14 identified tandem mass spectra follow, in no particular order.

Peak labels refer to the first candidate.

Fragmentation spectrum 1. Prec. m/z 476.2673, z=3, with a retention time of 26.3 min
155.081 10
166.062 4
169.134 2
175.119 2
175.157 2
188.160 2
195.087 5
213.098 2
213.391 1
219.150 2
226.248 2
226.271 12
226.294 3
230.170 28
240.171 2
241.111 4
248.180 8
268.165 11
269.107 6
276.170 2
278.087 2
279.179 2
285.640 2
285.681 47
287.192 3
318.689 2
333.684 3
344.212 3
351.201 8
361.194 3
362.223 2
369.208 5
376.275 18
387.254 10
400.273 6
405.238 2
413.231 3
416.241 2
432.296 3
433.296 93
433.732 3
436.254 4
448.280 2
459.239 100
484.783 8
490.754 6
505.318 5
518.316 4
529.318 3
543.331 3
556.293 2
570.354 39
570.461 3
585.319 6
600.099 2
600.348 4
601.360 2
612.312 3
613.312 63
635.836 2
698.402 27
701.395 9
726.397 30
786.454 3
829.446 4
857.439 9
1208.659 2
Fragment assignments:
ion	m/z
y1	376.275
y2	433.296
y3	570.354
y3++	285.681
y4	701.395
y4++	351.201
y6++	436.254
y7++	484.783
b1	287.192
b2	344.212
b3	459.239
b4	556.293
b5	613.312
b6	726.397
b7	857.439
a5	585.319
a6	698.402
a7	829.446
internal-PG	155.081
internal-HG	195.087
internal-MH-CO	241.111
internal-PGL	268.165
internal-MH	269.107
cleaved tag	230.170
Likeliest peptide: [TMT6plex]-GGDPGLMHGK[TMT6plex]
Confidence: 99%
Other contenders: n/a
Formula: C56[13C]8H105N15[15N]2O17S
Calculated monoisotopic mass: 1425.7804 Da
Bonds covered: 9 of 9
Protein match: Retinol dehydrogenase 14 (RDH14, Q9HBH5)

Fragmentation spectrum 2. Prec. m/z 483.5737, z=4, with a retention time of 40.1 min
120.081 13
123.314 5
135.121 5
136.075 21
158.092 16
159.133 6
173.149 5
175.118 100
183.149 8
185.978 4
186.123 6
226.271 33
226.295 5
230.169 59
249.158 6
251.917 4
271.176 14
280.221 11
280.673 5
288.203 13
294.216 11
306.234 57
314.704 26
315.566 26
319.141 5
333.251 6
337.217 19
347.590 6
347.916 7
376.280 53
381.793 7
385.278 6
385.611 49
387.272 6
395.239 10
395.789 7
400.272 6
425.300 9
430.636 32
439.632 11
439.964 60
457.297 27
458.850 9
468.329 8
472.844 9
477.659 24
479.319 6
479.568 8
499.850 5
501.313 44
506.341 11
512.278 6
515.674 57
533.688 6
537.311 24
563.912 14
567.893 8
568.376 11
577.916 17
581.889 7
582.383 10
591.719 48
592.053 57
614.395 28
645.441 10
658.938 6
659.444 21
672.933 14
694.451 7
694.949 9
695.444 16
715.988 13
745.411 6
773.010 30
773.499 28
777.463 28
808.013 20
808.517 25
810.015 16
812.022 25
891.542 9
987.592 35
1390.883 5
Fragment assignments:
ion	m/z
y1	175.118
y2	288.203
y3	387.272
y4	501.313
y5	614.395
y6	777.463
y8	987.592
y9++	672.933
b1++	294.216
b2++	472.844
b2+++	315.566
b3+++	347.916
b4++	577.916
b4+++	385.611
b5++	659.444
b5+++	439.964
b6++	715.988
b6+++	477.659
b7++	773.010
b7+++	515.674
y1-NH3	158.092
y2-NH3	271.176
precursor-NH3++++	479.319
imm(Y)	136.075
cleaved tag	230.169
precursor-NH3++++ isotope	479.568
Likeliest peptide: [TMT6plex]-K[TMT6plex]K[TMT6plex]PIYINVIR
Confidence: 99%
Other contenders: n/a
Formula: C83[13C]12H162N19[15N]3O19
Calculated monoisotopic mass: 1930.2700 Da
Bonds covered: 9 of 9
Protein match: Heparan sulfate 2-O-sulfotransferase 1 (HS2ST1, Q7LGA3)

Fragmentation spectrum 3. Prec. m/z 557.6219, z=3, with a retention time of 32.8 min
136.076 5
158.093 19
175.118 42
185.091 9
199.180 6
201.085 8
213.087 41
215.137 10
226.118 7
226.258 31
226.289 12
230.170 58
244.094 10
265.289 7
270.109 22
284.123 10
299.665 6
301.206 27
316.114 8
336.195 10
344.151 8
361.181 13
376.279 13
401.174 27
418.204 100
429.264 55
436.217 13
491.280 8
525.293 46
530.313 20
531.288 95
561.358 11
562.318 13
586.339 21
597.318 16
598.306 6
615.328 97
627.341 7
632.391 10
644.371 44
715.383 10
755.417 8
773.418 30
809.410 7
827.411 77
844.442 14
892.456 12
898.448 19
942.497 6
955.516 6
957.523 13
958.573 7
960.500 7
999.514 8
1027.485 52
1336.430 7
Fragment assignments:
ion	m/z
y1	175.118
y3	361.181
y4	418.204
y5	531.288
y6	644.371
y7	773.418
y8	844.442
b1	301.206
b2	429.264
b4	615.328
b6	827.411
b7	898.448
b8	1027.485
y1-NH3	158.093
y4-NH3	401.174
y6-NH3	627.341
b4-H2O	597.318
b4-NH3	598.306
a3	530.313
internal-PD-CO	185.091
internal-AE	201.085
internal-PD	213.087
internal-GGE	244.094
internal-GPD	270.109
internal-EGP	284.123
internal-DAE	316.114
cleaved tag	230.170
Likeliest peptide: [TMT6plex]-AQEGPDAEIIGGER
Confidence: 99%
Other contenders: n/a
Formula: C67[13C]4H116N19[15N]O26
Calculated monoisotopic mass: 1669.8474 Da
Bonds covered: 10 of 13
Protein match: Nucleolar pre-ribosomal-associated protein 1 (URB1, O60287)

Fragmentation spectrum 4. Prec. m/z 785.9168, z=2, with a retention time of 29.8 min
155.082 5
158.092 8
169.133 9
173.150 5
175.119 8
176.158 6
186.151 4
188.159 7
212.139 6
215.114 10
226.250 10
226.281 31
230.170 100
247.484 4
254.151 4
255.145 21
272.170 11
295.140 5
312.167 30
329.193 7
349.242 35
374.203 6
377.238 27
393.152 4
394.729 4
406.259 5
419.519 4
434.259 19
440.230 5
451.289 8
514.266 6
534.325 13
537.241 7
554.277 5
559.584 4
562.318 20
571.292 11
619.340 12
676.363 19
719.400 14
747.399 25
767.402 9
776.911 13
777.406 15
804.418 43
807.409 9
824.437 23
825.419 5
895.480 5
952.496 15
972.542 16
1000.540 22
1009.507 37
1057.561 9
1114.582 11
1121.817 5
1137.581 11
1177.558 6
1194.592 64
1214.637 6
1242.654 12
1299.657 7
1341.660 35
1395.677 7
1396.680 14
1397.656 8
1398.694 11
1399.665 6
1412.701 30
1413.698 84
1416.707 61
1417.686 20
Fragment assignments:
ion	m/z
y1	175.119
y2	272.170
y3	329.193
y5	514.266
y6	571.292
y9	824.437
y10	895.480
y11	952.496
y12	1009.507
y13	1137.581
y14	1194.592
b1	377.238
b2	434.259
b3	562.318
b4	619.340
b5	676.363
b6	747.399
b7	804.418
b9	1000.540
b10	1057.561
b11	1114.582
b12	1242.654
b13	1299.657
y1-NH3	158.092
y2-NH3	255.145
y3-NH3	312.167
y4-NH3	440.230
y9-NH3	807.409
y14-NH3	1177.558
a1	349.242
a2	406.259
a3	534.325
a6	719.400
a9	972.542
a12	1214.637
precursor-H2O++	776.911
precursor-NH3++	777.406
internal-GP	155.082
internal-GPV	254.151
cleaved tag	230.170
Likeliest peptide: [TMT6plex]-FGQGGAGPVGGQGPR
Confidence: 99%
Other contenders: n/a
Formula: C65[13C]4H108N21[15N]O20
Calculated monoisotopic mass: 1569.8215 Da
Bonds covered: 13 of 14
Protein match: Splicing factor, proline- and glutamine-rich (SFPQ, P23246)

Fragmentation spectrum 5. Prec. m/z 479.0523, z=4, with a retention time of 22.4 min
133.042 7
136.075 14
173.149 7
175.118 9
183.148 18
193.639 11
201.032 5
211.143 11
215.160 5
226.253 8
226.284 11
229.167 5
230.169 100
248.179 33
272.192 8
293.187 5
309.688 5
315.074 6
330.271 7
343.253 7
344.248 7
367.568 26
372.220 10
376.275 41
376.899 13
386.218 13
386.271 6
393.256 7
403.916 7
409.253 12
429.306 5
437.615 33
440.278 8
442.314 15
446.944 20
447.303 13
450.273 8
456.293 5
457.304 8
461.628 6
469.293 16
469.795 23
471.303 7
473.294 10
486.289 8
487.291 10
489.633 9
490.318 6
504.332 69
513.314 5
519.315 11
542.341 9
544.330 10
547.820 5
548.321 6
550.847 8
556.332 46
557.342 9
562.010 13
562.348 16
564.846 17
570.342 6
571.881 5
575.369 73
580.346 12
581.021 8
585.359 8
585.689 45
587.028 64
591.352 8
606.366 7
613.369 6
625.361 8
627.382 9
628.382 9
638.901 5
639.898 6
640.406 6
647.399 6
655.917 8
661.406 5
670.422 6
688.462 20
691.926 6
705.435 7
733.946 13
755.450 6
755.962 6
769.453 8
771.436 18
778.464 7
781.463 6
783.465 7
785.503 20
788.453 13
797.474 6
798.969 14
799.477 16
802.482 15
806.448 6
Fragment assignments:
ion	m/z
y1	376.275
y3	504.332
y4	575.369
y5	688.462
y6	785.503
y6++	393.256
y7++	571.881
b1	386.271
b1++	193.639
b2	457.304
b3	585.359
b3++	293.187
b5	771.436
b5++	386.218
b6++	564.846
b6+++	376.899
b7++	613.369
b7+++	409.253
b8+++	446.944
b9++	705.435
b10++	733.946
b10+++	489.633
b11++	769.453
b11+++	513.314
y9-H2O++	655.917
y11-H2O++	755.450
y11-NH3++	755.962
b2-NH3	440.278
b4-NH3	625.361
b6-NH3++	556.332
b8-NH3++	661.406
a2	429.306
internal-GEK[TMT6plex]	544.330
cleaved tag	230.169
Likeliest peptide: [TMT6plex]-RAQGEK[TMT6plex]PLAGAK[TMT6plex]
Confidence: 99%
Other contenders: n/a
Formula: C76[13C]12H152N21[15N]3O22
Calculated monoisotopic mass: 1912.1827 Da
Bonds covered: 10 of 11

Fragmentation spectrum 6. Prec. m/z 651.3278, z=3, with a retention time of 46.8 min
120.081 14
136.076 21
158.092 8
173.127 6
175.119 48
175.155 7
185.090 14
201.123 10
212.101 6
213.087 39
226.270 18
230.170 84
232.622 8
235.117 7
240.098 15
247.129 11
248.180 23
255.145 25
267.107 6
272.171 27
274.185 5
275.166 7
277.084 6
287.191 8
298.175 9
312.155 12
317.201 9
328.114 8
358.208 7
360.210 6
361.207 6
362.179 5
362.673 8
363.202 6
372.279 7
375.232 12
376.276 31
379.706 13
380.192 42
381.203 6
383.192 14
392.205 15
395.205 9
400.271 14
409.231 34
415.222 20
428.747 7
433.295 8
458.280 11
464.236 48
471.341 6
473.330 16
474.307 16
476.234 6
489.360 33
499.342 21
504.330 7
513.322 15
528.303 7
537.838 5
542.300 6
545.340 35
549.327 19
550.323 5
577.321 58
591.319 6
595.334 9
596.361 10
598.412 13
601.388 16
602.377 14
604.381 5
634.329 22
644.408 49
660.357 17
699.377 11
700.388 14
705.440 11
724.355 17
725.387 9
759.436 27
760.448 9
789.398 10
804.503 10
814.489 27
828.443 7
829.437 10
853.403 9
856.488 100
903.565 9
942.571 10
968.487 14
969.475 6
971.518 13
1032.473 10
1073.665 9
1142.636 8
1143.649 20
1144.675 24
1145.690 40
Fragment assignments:
ion	m/z
y1	175.119
y2	274.185
y3	375.232
y4	474.307
y5	545.340
y6	644.408
y7	759.436
y8	856.488
y8++	428.747
y9	971.518
b1	317.201
b2	464.236
b3	577.321
b4	724.355
b5	853.403
y1-NH3	158.092
y3-NH3	358.208
b3-CH4SO	513.322
b4-CH4SO	660.357
b5-CH4SO	789.398
a3	549.327
internal-PDV	312.155
internal-DPD	328.114
internal-PDVA	383.192
cleaved tag	230.170
Likeliest peptide: [TMT6plex]-SM[Oxidation]LM[Oxidation]EQDPDVAVTVR
Confidence: 99%
Other contenders: n/a
Formula: C78[13C]4H139N20[15N]O29S2
Calculated monoisotopic mass: 1950.9594 Da
Bonds covered: 14 of 14
Protein match: Nucleolar complex protein 3 homolog (NOC3L, Q8WTT2)

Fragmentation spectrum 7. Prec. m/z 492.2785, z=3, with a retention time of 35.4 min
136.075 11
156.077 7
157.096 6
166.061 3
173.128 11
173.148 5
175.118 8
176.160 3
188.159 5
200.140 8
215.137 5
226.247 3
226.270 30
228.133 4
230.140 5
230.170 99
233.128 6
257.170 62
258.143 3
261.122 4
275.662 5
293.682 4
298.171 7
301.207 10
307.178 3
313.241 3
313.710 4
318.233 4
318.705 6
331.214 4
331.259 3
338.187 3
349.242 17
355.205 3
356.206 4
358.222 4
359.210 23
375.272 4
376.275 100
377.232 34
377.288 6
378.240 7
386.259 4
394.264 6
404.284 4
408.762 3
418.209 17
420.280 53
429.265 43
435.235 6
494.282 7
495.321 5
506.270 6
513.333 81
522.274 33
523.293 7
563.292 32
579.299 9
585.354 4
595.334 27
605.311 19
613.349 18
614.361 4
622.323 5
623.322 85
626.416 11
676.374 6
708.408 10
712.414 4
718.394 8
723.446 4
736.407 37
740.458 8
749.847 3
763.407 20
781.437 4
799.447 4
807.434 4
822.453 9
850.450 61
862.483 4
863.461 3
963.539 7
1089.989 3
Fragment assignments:
ion	m/z
y1	175.118
y3	435.235
y4	506.270
y5	563.292
y6	676.374
y7	763.407
y8	862.483
b1	301.207
b2	429.265
b4	613.349
b5	712.414
b6	799.447
y3-NH3	418.209
y11-NH3++	579.299
b4-H2O	595.334
b6-H2O	781.437
a4	585.354
imm(Y)	136.075
cleaved tag	230.170
Likeliest peptide: [TMT6plex]-AQPSVSLGAPYR
Confidence: 99%
Other contenders: n/a
Formula: C63[13C]4H108N17[15N]O19
Calculated monoisotopic mass: 1473.8143 Da
Bonds covered: 9 of 11
Protein match: RNA-binding protein 14 (RBM14, Q96PK6)

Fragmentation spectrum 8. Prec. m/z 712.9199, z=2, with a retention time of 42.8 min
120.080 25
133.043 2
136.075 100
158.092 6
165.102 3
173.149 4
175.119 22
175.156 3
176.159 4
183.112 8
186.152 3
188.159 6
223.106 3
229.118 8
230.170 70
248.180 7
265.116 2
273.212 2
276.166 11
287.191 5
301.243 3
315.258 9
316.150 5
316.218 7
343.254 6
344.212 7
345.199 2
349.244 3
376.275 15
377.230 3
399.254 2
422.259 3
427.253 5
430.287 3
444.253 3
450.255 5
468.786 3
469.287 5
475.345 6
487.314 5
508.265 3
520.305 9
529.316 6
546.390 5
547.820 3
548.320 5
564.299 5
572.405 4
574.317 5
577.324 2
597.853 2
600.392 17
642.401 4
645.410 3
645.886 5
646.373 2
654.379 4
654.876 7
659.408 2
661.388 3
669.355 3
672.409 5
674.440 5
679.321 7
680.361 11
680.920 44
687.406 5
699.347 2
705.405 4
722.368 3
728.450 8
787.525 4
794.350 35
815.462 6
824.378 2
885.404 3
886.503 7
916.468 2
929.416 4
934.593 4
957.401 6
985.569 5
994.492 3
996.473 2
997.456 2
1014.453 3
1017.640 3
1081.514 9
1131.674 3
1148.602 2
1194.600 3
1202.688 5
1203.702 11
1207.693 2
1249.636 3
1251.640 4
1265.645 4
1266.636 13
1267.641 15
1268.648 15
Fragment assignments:
ion	m/z
y1	376.275
y2	475.345
y4	674.440
y5	787.525
y6	934.593
b1	344.212
b2-CH4SO	427.253
b3-CH4SO	574.317
b4-CH4SO	687.406
b5-CH4SO	815.462
b6-CH4SO	886.503
b7-CH4SO	985.569
a1	316.218
precursor-CH4SO++	680.920
imm(F)	120.080
cleaved tag	230.170
Likeliest peptide: [TMT6plex]-NM[Oxidation]FLQAVK[TMT6plex]
Confidence: 90%
Other contenders: n/a
Formula: C59[13C]8H111N13[15N]2O16S
Calculated monoisotopic mass: 1423.8263 Da
Bonds covered: 6 of 7
Protein match: Protein diaphanous homolog 1 (DIAPH1, O60610)

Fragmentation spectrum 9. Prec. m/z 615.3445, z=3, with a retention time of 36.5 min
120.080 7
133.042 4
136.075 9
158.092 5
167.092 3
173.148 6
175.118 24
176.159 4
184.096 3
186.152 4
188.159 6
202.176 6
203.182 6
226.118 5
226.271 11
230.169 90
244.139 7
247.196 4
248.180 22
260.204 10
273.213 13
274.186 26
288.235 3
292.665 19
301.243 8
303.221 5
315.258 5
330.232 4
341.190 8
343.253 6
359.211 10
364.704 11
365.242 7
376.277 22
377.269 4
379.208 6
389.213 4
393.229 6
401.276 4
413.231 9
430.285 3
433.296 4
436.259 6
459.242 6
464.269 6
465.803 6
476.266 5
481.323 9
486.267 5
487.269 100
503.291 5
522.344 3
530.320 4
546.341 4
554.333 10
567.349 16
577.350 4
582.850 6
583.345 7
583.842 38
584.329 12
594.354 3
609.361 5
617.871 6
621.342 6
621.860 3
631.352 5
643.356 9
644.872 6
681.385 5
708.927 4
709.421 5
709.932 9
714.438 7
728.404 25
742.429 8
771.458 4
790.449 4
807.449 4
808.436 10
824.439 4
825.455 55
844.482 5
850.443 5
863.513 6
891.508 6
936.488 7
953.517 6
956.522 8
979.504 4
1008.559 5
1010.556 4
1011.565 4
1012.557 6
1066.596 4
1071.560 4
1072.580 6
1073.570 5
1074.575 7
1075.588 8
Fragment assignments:
ion	m/z
y1	175.118
y4	503.291
y5	631.352
y6	728.404
y6++	364.704
y7	825.455
y7++	413.231
y8	953.517
y9	1066.596
b1	359.211
b2	487.269
b6	891.508
y1-NH3	158.092
y4-NH3	486.267
y7-H2O	807.449
y7-NH3	808.436
y8-NH3	936.488
a6	863.513
cleaved tag	230.169
Likeliest peptide: [TMT6plex]-EQPPPLQPPQQSIR
Confidence: 99%
Other contenders: n/a
Formula: C79[13C]4H135N22[15N]O24
Calculated monoisotopic mass: 1843.0155 Da
Bonds covered: 9 of 13
Protein match: Mitotic deacetylase-associated SANT domain protein (MIDEAS, Q6PJG2)

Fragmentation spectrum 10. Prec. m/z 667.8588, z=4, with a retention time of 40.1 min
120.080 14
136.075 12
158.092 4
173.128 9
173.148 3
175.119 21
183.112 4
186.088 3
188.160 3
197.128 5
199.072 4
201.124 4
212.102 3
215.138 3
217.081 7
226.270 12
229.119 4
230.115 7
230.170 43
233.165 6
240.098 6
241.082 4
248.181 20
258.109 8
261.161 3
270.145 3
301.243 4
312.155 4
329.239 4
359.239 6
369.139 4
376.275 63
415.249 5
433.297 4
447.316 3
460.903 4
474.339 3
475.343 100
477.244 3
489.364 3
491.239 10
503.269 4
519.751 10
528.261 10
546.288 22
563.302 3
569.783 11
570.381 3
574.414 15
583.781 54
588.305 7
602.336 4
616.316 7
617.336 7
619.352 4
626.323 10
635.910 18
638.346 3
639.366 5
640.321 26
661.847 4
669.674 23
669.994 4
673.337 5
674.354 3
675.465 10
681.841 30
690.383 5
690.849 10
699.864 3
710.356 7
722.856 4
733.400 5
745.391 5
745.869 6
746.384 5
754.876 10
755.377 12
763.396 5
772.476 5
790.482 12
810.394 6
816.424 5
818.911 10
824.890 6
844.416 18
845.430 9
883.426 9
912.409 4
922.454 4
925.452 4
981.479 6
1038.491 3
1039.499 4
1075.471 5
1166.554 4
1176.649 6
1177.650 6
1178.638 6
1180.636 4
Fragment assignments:
ion	m/z
y1	376.275
y2	475.343
y3	574.414
y4	675.465
y5	790.482
b3	415.249
b7	844.416
b8	981.479
b8++	491.239
b9	1038.491
b9++	519.751
b10	1166.554
b10++	583.781
b11++	640.321
b12++	690.849
b13++	754.876
b14++	818.911
b15++	883.426
y5-H2O	772.476
b12-H2O++	681.841
b13-H2O++	745.869
b14-NH3++	810.394
b18-NH3++	1039.499
a7	816.424
internal-GQ-CO	158.092
internal-TV-CO	173.128
internal-TV-H2O	183.112
internal-GQ	186.088
internal-IT-H2O	197.128
internal-DT-H2O	199.072
internal-TV	201.124
internal-IT	215.138
internal-DT	217.081
internal-LD	229.119
internal-QE-H2O	240.098
internal-QE	258.109
cleaved tag	230.170
b13++ isotope	755.377
Likeliest peptide: [TMT6plex]-GAGM[Oxidation]PGQHGQITQQELDTVVK[TMT6plex]
Confidence: 85%
Other contenders: [TMT6plex]-GAGMP[Oxidation]GQHGQITQQELDTVVK[TMT6plex] (15%)
The fragments leave the site open.
Formula: C108[13C]8H192N30[15N]2O37S
Calculated monoisotopic mass: 2667.4056 Da
Bonds covered: 15 of 20
Protein match: Protein ERGIC-53 (LMAN1, P49257)

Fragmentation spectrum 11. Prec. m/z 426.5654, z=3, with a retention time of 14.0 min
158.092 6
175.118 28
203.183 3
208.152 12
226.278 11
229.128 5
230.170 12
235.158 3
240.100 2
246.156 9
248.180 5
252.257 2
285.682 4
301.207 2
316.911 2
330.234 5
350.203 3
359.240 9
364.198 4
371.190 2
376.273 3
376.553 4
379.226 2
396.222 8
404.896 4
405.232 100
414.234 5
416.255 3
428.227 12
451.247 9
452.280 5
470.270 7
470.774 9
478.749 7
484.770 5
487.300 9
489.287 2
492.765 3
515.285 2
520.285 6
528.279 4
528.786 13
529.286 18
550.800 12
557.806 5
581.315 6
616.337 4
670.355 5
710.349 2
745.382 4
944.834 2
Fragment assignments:
ion	m/z
y1	175.118
y2	246.156
y3	359.240
y4	487.300
y5	616.337
y6	745.382
y7++	451.247
y1-NH3	158.092
y2-NH3	229.128
y4-NH3	470.270
precursor-CH4SO+++	405.232
internal-EQL	371.190
cleaved tag	230.170
Likeliest peptide: [TMT6plex]-M[Oxidation]REEQLAR
Confidence: 99%
Other contenders: n/a
Formula: C49[13C]4H93N16[15N]O17S
Calculated monoisotopic mass: 1276.6761 Da
Bonds covered: 7 of 7
Protein match: MAP7 domain-containing protein 1 (MAP7D1, Q3KQU3)

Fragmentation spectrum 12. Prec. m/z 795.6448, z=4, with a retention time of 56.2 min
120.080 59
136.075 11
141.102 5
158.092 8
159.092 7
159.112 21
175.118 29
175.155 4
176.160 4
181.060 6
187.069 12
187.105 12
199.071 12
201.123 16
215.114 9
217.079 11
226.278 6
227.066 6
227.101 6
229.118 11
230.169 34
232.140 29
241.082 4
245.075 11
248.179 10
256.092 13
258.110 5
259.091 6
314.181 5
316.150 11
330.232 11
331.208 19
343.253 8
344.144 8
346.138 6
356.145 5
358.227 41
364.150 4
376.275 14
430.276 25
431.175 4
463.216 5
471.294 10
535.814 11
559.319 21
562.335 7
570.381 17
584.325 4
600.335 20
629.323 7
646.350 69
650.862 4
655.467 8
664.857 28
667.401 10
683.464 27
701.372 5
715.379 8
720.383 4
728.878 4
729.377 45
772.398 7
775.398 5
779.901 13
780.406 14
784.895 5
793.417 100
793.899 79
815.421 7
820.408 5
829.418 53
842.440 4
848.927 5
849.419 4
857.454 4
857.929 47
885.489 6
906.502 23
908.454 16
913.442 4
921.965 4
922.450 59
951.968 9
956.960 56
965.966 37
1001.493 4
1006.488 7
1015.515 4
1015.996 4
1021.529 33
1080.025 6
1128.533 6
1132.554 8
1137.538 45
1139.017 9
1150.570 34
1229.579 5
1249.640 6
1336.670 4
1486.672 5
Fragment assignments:
ion	m/z
y1	175.118
y2	232.140
y3	331.208
y4	430.276
y5	559.319
y6	646.350
y7	793.417
y8	906.502
y9	1021.529
y10	1150.570
y11	1249.640
y12	1336.670
b1	358.227
b3	584.325
b4++	471.294
b5++	535.814
b6++	600.335
b7++	664.857
b8++	729.377
b9++	793.899
b10++	829.418
b11++	857.929
b12++	922.450
b13++	965.966
b15++	1080.025
b16++	1137.538
y1-NH3	158.092
y2-NH3	215.114
y3-NH3	314.181
y6-NH3	629.323
y10-H2O	1132.554
b9-H2O++	784.895
b10-H2O++	820.408
b11-H2O++	848.927
b11-NH3++	849.419
b12-H2O++	913.442
b13-H2O++	956.960
b14-H2O++	1006.488
b16-H2O++	1128.533
a1	330.232
internal-SV-CO	159.112
internal-GE	187.069
internal-SV	187.105
internal-VE-CO	201.123
internal-ED-H2O	227.066
internal-PE	227.101
internal-VE	229.118
internal-EE-H2O	241.082
internal-ED	245.075
internal-EAG	258.110
internal-EE	259.091
internal-ESV	316.150
internal-VED	344.144
internal-FSE-H2O	346.138
internal-FSE	364.150
internal-SVED	431.175
internal-DIFS	463.216
internal-PEK[TMT6plex]EE	842.440
imm(F)	120.080
cleaved tag	230.169
Likeliest peptide: [TMT6plex]-QPEK[TMT6plex]EEEEEAGESVEDIFSEVVGR
Confidence: 99%
Other contenders: n/a
Formula: C130[13C]8H217N31[15N]2O52
Calculated monoisotopic mass: 3178.5559 Da
Bonds covered: 22 of 23
Protein match: ATP-dependent RNA helicase DDX54 (DDX54, Q8TDD1)

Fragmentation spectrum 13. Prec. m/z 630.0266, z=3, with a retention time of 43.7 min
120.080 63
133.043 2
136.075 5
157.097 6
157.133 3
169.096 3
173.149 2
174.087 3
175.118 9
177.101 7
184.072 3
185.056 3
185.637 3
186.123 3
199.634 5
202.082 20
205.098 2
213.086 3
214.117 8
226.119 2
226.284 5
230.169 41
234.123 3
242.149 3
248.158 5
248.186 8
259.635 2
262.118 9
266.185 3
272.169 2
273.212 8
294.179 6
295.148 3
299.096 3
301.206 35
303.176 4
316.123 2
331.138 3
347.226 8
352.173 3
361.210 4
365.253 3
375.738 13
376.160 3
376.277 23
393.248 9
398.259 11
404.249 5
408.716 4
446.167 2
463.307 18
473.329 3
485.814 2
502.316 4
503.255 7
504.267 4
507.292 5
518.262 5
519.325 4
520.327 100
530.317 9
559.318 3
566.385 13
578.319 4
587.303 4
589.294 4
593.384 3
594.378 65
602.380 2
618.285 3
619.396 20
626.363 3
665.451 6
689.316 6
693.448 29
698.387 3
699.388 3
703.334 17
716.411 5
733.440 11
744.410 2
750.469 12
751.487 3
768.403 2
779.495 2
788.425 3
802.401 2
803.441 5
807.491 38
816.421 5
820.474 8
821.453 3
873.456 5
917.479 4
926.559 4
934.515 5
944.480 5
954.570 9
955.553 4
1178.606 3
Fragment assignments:
ion	m/z
y1	376.277
y2	463.307
y3	520.327
y4	619.396
y5	733.440
y6	820.474
y7	934.515
b1	301.206
b2	398.259
b4	594.378
b5	693.448
b6	750.469
b7	807.491
y3-H2O	502.316
y5-NH3	716.411
y6-NH3	803.441
y7-NH3	917.479
y10-NH3	1178.606
a1	273.212
a4	566.385
a5	665.451
a7	779.495
internal-VG	157.097
internal-NS-CO	174.087
internal-GF-CO	177.101
internal-NS-H2O	184.072
internal-NV-CO	186.123
internal-NS	202.082
internal-GF	205.098
internal-NV	214.117
internal-FN-CO	234.123
internal-FN	262.118
internal-PPV	294.179
internal-NSN	316.123
internal-GGFN	376.160
internal-PPVV	393.248
internal-PPVVGG	507.292
imm(F)	120.080
cleaved tag	230.169
Likeliest peptide: [TMT6plex]-APPVVGGFNSNVGSK[TMT6plex]
Confidence: 99%
Other contenders: n/a
Formula: C79[13C]8H140N20[15N]2O24
Calculated monoisotopic mass: 1887.0620 Da
Bonds covered: 13 of 14
Protein match: D-glucuronyl C5-epimerase (GLCE, O94923)

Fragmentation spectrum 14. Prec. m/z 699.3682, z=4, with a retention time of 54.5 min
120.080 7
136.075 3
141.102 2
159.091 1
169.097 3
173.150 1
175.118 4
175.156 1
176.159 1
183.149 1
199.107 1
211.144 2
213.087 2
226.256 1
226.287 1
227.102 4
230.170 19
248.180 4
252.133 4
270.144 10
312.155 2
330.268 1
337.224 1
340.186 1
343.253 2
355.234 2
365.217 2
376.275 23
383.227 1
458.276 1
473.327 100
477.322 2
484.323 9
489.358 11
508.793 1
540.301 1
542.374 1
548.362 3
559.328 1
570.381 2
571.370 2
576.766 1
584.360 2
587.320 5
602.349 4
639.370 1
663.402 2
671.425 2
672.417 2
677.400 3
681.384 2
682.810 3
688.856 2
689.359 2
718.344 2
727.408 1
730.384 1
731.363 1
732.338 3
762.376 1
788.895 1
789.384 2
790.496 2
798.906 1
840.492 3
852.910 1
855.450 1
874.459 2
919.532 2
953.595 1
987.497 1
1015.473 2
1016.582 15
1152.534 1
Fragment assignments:
ion	m/z
y1	175.118
y4	484.323
y6	727.408
y7	840.492
b2	540.301
b3	639.370
b5	855.450
b6	1015.473
b7	1152.534
b7++	576.766
b9++	682.810
b10++	732.338
b12++	852.910
imm(F)	120.080
imm(Y)	136.075
cleaved tag	230.170
Likeliest peptide: [TMT6plex]-YFVESC[Carbamidomethyl]HPDVIQHLLQDPVIR
Confidence: 90%
Other contenders: n/a
Formula: C124[13C]4H197N32[15N]O35S
Calculated monoisotopic mass: 2793.4475 Da
Bonds covered: 12 of 20
Protein match: General transcription and DNA repair factor IIH helicase/translocase subunit XPB (ERCC3, P19447)

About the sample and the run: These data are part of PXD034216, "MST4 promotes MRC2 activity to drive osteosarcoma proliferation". The sample was obtained from Homo sapiens. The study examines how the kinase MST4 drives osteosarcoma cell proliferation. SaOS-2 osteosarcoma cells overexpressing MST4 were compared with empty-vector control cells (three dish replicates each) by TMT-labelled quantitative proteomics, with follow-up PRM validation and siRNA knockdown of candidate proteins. Experimental condition: strain: SaOS-2; material: osteosarcoma cells; tmt mix: MST4 overexpression and empty vector control, three replicates each. Enzyme: trypsin. Acquisition details: instrument Orbitrap Fusion, fragmentation HCD.